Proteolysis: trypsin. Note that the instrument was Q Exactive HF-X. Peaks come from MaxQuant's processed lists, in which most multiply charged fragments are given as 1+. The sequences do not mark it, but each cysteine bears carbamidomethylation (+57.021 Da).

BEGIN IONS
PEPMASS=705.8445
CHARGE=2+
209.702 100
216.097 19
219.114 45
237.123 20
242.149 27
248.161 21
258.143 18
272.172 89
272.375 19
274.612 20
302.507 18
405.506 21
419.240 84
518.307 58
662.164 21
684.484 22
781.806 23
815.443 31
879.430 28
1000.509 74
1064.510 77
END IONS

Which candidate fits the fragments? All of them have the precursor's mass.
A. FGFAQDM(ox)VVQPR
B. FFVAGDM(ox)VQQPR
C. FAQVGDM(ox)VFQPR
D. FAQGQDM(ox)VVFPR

D, i.e. FAQGQDM(ox)VVFPR. Looking at matched b and y ions, we get 1 for A, 1 for B, 3 for C and 6 for D.

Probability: 0.99
Marked peaks: {"y2": 272.17, "y3": 419.24, "y9": 1064.51, "y4": 518.31, "b2": 219.11, "y7-CH4SO": 815.44, "y7": 879.43}